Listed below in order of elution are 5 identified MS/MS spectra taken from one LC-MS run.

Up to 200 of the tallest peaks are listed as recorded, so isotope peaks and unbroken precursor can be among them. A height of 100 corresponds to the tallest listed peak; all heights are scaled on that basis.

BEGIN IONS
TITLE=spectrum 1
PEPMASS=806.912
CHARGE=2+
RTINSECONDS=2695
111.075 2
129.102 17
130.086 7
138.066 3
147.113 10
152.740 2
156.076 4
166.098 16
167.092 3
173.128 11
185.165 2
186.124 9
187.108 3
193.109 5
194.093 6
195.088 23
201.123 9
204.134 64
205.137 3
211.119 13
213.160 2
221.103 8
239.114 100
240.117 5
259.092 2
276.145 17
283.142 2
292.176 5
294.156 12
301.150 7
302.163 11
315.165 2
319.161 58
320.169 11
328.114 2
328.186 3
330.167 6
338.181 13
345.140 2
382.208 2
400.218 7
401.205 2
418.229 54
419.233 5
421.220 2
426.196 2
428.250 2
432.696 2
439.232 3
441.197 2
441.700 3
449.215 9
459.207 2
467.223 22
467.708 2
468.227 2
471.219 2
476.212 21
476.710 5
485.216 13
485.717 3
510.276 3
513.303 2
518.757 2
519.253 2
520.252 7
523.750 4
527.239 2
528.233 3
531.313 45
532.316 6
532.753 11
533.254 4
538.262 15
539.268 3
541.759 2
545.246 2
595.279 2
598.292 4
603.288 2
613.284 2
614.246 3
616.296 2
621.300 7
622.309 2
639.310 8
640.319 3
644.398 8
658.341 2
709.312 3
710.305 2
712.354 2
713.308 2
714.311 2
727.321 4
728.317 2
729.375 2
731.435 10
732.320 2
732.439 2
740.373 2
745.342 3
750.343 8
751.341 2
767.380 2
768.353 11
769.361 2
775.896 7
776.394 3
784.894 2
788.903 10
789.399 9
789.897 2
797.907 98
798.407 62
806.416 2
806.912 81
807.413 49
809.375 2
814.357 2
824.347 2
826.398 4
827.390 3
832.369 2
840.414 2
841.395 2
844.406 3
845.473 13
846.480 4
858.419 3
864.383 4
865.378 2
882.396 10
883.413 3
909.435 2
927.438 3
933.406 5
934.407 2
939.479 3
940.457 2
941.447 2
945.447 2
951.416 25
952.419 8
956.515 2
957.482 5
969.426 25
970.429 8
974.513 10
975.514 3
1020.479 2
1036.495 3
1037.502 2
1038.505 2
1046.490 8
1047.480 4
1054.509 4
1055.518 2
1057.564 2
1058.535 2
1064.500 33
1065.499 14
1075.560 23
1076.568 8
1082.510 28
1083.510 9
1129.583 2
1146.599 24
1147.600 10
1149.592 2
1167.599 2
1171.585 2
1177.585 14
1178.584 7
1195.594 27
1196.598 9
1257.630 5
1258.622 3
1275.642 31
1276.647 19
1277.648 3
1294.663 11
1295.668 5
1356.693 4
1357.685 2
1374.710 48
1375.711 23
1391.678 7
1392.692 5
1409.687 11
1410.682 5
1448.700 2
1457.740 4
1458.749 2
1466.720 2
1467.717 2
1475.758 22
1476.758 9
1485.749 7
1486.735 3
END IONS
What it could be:
  HTVEATENSIIVDGK 99%
Annotated peaks: 239.114 is b2 | 797.907 is parent-18(2+) | 806.912 is parent(2+) | 204.134 is y2 | 798.407 is parent-18(2+) isotope | 319.161 is y3 | 418.229 is y4 | 807.413 is parent(2+) isotope | 1374.710 is y13 | 531.313 is y5 | 1064.500 is b10-18 | 1275.642 is y12 | 1082.510 is b10 | 1195.594 is b11 | 969.426 is b9 | 951.416 is b9-18 | 1146.599 is y11 | 1375.711 is y13 isotope | 1075.560 is y10 | 1475.758 is y14 | 467.223 is b4 | 476.212 is b9-18(2+) | 1276.647 is y12 isotope | 129.102 is y1-18 | 538.262 is b5 | 1177.585 is b11-18 | 1065.499 is b10-18 isotope | 485.216 is b9(2+) | 338.181 is b3 | 845.473 is y8 | 211.119 is a2 | 1294.663 is b12 | 320.169 is b3-18 | 768.353 is b7 | 173.128 is TV-28 internal | 1409.687 is b13 | 532.753 is b10-18(2+) | 882.396 is b8 | 974.513 is y9 | 147.113 is y1 | 731.435 is y7 | 1147.600 is y11 isotope | 186.124 is y2-18 | 201.123 is TV internal | 449.215 is b4-18 | 1476.758 is y14 isotope | 1196.598 is b11 isotope | 1083.510 is b10 isotope | 221.103 is b2-18 | 1076.568 is y10 isotope | 952.419 is b9-18 isotope | 750.343 is b7-18 | 644.398 is y6 | 639.310 is b6 | 970.429 is b9 isotope | 301.150 is y3-18 | 1391.678 is b13-18 | 520.252 is b5-18 | 400.218 is y4-18 | 1178.584 is b11-18 isotope | 621.300 is b6-18 | 130.086 is y1-17 | 532.316 is y5 isotope | 330.167 is TVE internal | 1295.668 is b12 isotope | 240.117 is b2 isotope | 419.233 is y4 isotope | 476.710 is b9-18(2+) isotope | 1410.682 is b13 isotope | 957.482 is y9-17 | 1392.692 is b13-18 isotope | 1257.630 is y12-18 | 1054.509 is a10 | 864.383 is b8-18 | 1457.740 is y14-18 | 533.254 is b10-18(2+) isotope | 1356.693 is y13-18 | 846.480 is y8 isotope | 975.514 is y9 isotope | 441.700 is b8(2+) | 485.717 is b9(2+) isotope | 328.186 is IVD internal | 539.268 is b5 isotope | 1277.648 is y12 2nd isotope | 439.232 is a4 | 187.108 is y2-17 | 640.319 is b6 isotope | 205.137 is y2 isotope | 729.375 is y14-18(2+) | 401.205 is y4-17 | 315.165 is NSI internal | 1466.720 is b14 | 1458.749 is y14-18 isotope | 541.759 is b10(2+) | 345.140 is TEN internal | 513.303 is y5-18 | 213.160 is IV internal | 1055.518 is a10 isotope | 769.361 is b7 isotope | 1467.717 is b14 isotope | 185.165 is IV-28 internal | 432.696 is b8-18(2+) | 751.341 is b7-18 isotope | 1129.583 is y11-17 | 428.250 is NSII internal | 468.227 is b4 isotope | 1058.535 is y10-17 | 732.439 is y7 isotope | 622.309 is b6-18 isotope | 1448.700 is b14-18 | 1167.599 is a11

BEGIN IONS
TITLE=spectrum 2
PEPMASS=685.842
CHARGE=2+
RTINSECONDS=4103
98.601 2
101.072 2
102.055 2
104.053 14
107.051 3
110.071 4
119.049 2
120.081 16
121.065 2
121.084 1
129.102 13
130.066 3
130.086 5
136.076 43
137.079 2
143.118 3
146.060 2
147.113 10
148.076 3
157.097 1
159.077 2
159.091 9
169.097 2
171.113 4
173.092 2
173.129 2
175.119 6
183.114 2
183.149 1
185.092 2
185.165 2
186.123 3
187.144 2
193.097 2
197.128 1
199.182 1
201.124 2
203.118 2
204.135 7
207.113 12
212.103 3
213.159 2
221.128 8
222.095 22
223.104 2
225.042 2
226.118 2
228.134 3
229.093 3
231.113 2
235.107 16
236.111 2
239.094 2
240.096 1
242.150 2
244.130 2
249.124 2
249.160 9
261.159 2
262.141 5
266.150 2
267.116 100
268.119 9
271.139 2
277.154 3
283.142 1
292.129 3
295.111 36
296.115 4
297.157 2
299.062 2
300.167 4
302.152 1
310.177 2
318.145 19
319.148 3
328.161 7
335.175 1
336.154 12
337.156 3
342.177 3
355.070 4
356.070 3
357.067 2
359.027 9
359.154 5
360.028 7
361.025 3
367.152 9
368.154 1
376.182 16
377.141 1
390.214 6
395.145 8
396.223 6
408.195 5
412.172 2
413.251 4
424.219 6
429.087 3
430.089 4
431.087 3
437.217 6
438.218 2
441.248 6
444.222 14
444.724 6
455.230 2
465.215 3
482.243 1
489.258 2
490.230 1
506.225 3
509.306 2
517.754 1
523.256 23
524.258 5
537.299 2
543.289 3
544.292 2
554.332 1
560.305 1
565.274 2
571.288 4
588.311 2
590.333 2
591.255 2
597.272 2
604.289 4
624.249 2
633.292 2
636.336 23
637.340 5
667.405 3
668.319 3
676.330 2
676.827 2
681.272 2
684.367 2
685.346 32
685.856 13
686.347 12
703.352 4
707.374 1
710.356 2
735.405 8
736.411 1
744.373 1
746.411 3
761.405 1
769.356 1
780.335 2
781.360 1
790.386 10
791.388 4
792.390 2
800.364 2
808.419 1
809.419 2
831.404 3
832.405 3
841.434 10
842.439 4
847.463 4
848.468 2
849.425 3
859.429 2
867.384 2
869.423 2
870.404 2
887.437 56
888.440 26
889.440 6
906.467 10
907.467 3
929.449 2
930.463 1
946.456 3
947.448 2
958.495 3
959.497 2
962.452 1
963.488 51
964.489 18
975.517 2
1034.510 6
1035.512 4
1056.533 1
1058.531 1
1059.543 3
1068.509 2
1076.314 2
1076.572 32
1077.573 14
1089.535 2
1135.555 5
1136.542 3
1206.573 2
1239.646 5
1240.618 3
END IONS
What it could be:
  MYLGGNVLFNDK 99%
Annotated peaks: 267.116 is a2 | 963.488 is y9 | 136.076 is imm Y | 295.111 is b2 | 1076.572 is y10 | 523.256 is y4 | 636.336 is y5 | 964.489 is y9 isotope | 120.081 is imm F | 376.182 is y3 | 1077.573 is y10 isotope | 104.053 is imm M | 129.102 is y1-18 | 147.113 is y1 | 906.467 is y8 | 268.119 is a2 isotope | 249.160 is YL-28 internal | 735.405 is y6 | 328.161 is GGNV internal | 130.086 is y1-17 | 262.141 is y2 | 637.340 is y5 isotope | 524.258 is y4 isotope | 408.195 is b3 | 359.154 is y3-17 | 1239.646 is y11 | 296.115 is b2 isotope | 171.113 is LG internal | 1059.543 is y10-17 | 831.404 is b8-17 | 946.456 is y9-17 | 229.093 is GGN internal | 907.467 is y8 isotope | 506.225 is y4-17 | 832.405 is b8-17 isotope | 143.118 is LG-28 internal | 465.215 is b4 | 277.154 is YL internal | 342.177 is LGGN internal | 228.134 is LGG internal | 185.165 is VL-28 internal | 213.159 is VL internal | 137.079 is imm Y isotope | 261.159 is LF internal | 271.139 is GNV internal | 1206.573 is b11-18 | 244.130 is y2-18 | 490.230 is LFND internal | 121.084 is imm F isotope | 736.411 is y6 isotope | 482.243 is y9(2+)

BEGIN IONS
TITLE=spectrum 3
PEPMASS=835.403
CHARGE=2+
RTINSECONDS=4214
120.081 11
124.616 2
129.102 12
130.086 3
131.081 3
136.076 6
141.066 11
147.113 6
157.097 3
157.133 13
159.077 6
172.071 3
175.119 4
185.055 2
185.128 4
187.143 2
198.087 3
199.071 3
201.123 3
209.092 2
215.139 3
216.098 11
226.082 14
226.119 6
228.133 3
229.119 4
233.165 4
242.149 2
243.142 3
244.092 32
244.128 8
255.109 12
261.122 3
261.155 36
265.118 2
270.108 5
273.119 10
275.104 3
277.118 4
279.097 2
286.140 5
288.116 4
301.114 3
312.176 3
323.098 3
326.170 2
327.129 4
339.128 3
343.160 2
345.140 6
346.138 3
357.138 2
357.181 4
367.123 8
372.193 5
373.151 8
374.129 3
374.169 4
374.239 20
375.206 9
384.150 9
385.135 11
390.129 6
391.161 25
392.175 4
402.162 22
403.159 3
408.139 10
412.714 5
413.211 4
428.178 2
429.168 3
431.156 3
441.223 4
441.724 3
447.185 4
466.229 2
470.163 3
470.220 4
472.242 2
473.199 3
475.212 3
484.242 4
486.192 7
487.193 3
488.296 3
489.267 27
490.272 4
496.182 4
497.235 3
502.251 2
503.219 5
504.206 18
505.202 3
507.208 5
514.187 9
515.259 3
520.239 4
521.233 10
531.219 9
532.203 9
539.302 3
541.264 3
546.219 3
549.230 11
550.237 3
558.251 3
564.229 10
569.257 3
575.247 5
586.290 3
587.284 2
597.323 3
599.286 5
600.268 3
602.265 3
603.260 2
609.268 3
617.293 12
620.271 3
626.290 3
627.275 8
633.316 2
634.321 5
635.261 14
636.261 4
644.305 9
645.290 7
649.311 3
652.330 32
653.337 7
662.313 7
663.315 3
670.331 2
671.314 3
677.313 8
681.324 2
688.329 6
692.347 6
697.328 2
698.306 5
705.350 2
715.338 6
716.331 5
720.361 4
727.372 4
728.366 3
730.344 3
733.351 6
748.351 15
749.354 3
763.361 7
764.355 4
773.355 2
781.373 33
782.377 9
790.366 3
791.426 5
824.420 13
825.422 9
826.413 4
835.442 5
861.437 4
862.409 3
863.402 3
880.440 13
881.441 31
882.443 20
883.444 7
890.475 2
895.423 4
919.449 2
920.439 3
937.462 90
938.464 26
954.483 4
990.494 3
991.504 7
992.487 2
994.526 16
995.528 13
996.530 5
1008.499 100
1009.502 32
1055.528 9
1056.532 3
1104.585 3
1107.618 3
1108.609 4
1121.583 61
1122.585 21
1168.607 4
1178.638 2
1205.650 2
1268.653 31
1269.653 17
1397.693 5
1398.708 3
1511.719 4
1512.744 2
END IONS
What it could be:
  GTNEFLAGVEYDINK 99%
Annotated peaks: 1008.499 is y9 | 937.462 is y8 | 1121.583 is y10 | 261.155 is y2 | 781.373 is y6 | 244.092 is NE internal | 1009.502 is y9 isotope | 652.330 is y5 | 1268.653 is y11 | 489.267 is y4 | 938.464 is y8 isotope | 391.161 is NEF internal | 402.162 is b4 | 1122.585 is y10 isotope | 374.239 is y3 | 226.082 is NE-18 internal | 880.440 is y7 | 157.133 is LA-28 internal | 129.102 is y1-18 | 255.109 is b3-18 | 141.066 is b2-18 | 385.135 is b4-17 | 549.230 is b5 | 216.098 is TN internal | 120.081 is imm F | 408.139 is EYD internal | 273.119 is b3 | 521.233 is a5 | 384.150 is b4-18 | 531.219 is b5-18 | 532.203 is b5-17 | 644.305 is b6-18 | 782.377 is y6 isotope | 373.151 is NEF-18 internal | 244.128 is y2-17 | 662.313 is b6 | 653.337 is y5 isotope | 645.290 is b6-17 | 763.361 is y6-18 | 147.113 is y1 | 159.077 is b2 | 390.129 is EYD-18 internal | 715.338 is b7-18 | 136.076 is imm Y | 733.351 is b7 | 345.140 is TNE internal | 1397.693 is y12 | 507.208 is VEYD internal | 286.140 is GVE internal | 634.321 is y5-18 | 716.331 is b7-17 | 374.169 is a4 | 277.118 is EF internal | 185.128 is LA internal | 490.272 is y4 isotope | 229.119 is VE internal | 327.129 is TNE-18 internal | 201.123 is VE-28 internal | 130.086 is y1-17 | 920.439 is y8-17 | 228.133 is IN internal | 1398.708 is y12 isotope | 157.097 is GV internal | 198.087 is TN-18 internal | 790.366 is b8 | 990.494 is y9-18 | 663.315 is b6 isotope | 550.237 is b5 isotope | 131.081 is a2 | 279.097 is YD internal | 919.449 is y8-18 | 343.160 is DIN internal | 472.242 is y4-17 | 242.149 is LAG internal
Further peaks fit a co-eluting peptide: GTELTITYVGM[+15.9949]IPMK [z=2] - 288.116 is b3 | 375.206 is y3 | 502.251 is b5 | 692.347 is y6 | 954.483 is y8 | 1055.528 is y9 | 1168.607 is y10 | 1269.653 is y11

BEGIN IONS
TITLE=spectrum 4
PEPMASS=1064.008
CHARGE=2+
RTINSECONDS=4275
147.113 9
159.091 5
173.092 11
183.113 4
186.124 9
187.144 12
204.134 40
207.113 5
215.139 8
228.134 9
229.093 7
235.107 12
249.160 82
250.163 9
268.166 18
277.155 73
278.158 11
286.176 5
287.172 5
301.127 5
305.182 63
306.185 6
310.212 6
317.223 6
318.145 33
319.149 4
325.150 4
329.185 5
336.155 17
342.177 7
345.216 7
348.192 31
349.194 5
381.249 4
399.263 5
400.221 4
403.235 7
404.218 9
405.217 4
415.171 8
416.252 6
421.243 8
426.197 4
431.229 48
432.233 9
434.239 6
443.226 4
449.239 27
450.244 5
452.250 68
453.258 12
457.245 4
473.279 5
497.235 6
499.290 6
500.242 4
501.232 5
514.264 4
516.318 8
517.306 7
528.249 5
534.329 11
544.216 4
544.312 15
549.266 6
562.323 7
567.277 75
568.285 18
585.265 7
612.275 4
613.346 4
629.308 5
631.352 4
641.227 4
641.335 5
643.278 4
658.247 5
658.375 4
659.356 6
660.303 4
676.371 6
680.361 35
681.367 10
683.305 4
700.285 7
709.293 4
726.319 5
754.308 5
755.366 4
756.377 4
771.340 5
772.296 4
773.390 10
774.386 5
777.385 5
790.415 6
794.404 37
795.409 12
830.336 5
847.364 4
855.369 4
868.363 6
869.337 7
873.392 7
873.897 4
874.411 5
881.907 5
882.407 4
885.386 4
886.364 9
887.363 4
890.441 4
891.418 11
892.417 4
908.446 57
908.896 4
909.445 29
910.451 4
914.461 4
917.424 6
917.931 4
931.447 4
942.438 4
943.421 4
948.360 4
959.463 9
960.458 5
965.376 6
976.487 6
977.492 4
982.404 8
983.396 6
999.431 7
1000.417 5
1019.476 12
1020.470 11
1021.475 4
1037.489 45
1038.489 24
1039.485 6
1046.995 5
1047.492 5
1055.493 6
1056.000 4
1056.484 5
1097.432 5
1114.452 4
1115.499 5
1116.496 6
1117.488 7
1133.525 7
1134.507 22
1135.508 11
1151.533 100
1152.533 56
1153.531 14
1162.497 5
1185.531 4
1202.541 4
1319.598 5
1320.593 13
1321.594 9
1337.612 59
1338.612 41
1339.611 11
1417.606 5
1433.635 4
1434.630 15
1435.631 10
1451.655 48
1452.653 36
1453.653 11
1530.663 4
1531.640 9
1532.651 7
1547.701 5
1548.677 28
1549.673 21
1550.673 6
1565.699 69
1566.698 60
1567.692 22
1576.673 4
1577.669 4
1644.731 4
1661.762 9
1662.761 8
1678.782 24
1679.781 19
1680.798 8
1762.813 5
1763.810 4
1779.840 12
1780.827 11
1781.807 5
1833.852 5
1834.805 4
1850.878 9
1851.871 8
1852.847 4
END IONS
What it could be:
  LYATLNNWNENNLDFTGK 99%
Annotated peaks: 1151.533 is y10 | 249.160 is a2 | 567.277 is y5 | 277.155 is b2 | 1565.699 is y13 | 452.250 is y4 | 305.182 is y3 | 1566.698 is y13 isotope | 1337.612 is y11 | 908.446 is y8 | 1152.533 is y10 isotope | 431.229 is b4-18 | 1451.655 is y12 | 1037.489 is y9 | 1338.612 is y11 isotope | 204.134 is y2 | 794.404 is y7 | 1452.653 is y12 isotope | 680.361 is y6 | 318.145 is YAT-18 internal | 348.192 is b3 | 909.445 is y8 isotope | 1548.677 is y13-17 | 449.239 is b4 | 1038.489 is y9 isotope | 1678.782 is y14 | 1567.692 is y13 2nd isotope | 1134.507 is y10-17 | 1549.673 is y13-17 isotope | 1679.781 is y14 isotope | 268.166 is ATL-18 internal | 568.285 is y5 isotope | 336.155 is YAT internal | 1434.630 is y12-17 | 544.312 is b5-18 | 1153.531 is y10 2nd isotope | 1320.593 is y11-17 | 1019.476 is y9-18 | 795.409 is y7 isotope | 453.258 is y4 isotope | 1779.840 is y15 | 235.107 is YA internal | 187.144 is TL-28 internal | 278.158 is b2 isotope | 1339.611 is y11 2nd isotope | 534.329 is a5 | 1020.470 is y9-18 isotope | 891.418 is y8-17 | 1135.508 is y10-17 isotope | 1453.653 is y12 2nd isotope | 173.092 is AT internal | 681.367 is y6 isotope | 1435.631 is y12-17 isotope | 959.463 is b8-17 | 250.163 is a2 isotope | 1850.878 is y16 | 1661.762 is y14-17 | 228.134 is LN internal | 186.124 is y2-18 | 1321.594 is y11-17 isotope | 432.233 is b4-18 isotope | 147.113 is y1 | 1680.798 is y14 2nd isotope | 421.243 is a4 | 1851.871 is y16 isotope | 215.139 is TL internal | 1662.761 is y14-17 isotope | 415.171 is NNW internal | 1133.525 is y10-18 | 229.093 is NN internal | 342.177 is LNN internal | 562.323 is b5 | 1550.673 is y13-17 2nd isotope | 549.266 is y5-18 | 306.185 is y3 isotope | 976.487 is b8 | 434.239 is y4-18 | 790.415 is b7 | 1039.485 is y9 2nd isotope | 917.424 is y16-17(2+) | 1055.493 is parent-17(2+) | 676.371 is b6 | 960.458 is b8-17 isotope | 1547.701 is y13-18 | 1319.598 is y11-18 | 286.176 is ATL internal | 1762.813 is y15-17 | 349.194 is b3 isotope | 1833.852 is y16-17 | 207.113 is YA-28 internal | 301.127 is NW internal | 450.244 is b4 isotope | 159.091 is imm W | 287.172 is y3-18 | 881.907 is y15-17(2+) | 443.226 is TLNN internal | 910.451 is y8 2nd isotope | 882.407 is y15-17(2+) isotope | 1056.000 is parent-17(2+) isotope | 892.417 is y8-17 isotope | 1763.810 is y15-17 isotope | 1433.635 is y12-18 | 660.303 is y11-18(2+) | 977.492 is b8 isotope | 1021.475 is y9-18 2nd isotope | 1202.541 is b10-17 | 544.216 is NWNE internal | 917.931 is y16-17(2+) isotope | 319.149 is YAT-18 internal isotope | 890.441 is y8-18 | 400.221 is ATLN internal

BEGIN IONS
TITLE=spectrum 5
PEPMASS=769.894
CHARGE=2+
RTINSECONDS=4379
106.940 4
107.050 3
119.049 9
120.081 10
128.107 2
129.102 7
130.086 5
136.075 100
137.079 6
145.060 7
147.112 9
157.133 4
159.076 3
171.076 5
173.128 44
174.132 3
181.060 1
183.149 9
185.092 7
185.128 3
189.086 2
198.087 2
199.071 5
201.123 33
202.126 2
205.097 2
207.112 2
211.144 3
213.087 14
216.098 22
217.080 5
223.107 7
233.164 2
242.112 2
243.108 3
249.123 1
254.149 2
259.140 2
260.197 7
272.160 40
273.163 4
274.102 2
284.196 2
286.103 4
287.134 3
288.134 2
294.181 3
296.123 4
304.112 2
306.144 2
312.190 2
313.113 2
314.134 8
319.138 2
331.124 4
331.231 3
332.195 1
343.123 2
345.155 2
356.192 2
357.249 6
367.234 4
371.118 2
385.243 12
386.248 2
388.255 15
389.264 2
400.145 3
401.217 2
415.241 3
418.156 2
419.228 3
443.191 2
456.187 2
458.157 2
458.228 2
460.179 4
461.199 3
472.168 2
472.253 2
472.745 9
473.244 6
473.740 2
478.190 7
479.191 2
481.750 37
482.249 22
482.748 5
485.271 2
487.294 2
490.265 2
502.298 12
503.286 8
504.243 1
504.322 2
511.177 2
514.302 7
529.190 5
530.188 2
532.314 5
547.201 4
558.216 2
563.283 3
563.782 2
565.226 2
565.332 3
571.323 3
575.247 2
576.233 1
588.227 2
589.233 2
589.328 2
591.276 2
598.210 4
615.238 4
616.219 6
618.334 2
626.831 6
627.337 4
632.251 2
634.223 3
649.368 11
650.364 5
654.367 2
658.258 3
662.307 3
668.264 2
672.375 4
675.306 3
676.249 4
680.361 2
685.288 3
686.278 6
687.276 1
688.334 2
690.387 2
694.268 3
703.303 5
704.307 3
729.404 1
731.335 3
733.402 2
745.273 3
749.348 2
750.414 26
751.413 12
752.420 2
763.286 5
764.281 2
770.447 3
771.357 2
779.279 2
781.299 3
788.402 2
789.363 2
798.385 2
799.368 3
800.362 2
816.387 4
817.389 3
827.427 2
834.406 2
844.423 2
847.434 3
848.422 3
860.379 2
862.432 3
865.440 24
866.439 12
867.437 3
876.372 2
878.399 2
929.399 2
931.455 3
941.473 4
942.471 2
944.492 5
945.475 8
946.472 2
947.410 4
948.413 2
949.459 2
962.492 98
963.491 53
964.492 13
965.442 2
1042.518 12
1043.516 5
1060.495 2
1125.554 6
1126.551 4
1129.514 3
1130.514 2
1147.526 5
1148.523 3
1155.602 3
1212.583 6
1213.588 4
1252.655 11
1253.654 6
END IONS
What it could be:
  SGAAPITNFDASLFK 90%
Annotated peaks: 216.098 is b3 | 1042.518 is y9 | 1252.655 is y11 | 120.081 is imm F | 147.112 is y1 | 129.102 is y1-18 | 145.060 is b2 | 1253.654 is y11 isotope | 626.831 is y11(2+) | 130.086 is y1-17 | 1043.516 is y9 isotope | 941.473 is y8 | 627.337 is y11(2+) isotope | 287.134 is b4 | 294.181 is y2 | 565.332 is y5 | 1155.602 is y10 | 259.140 is a4 | 680.361 is y6 | 827.427 is y7 | 198.087 is b3-18 | 942.471 is y8 isotope

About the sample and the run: In terms of species, the sample is from Segatella baroniae B14. Conditions of this sample: strain: B14; material: cells; medium: M2-B. Peptides were generated by digestion with trypsin. The instrument was Q Exactive HF, and the fragmentation method was HCD.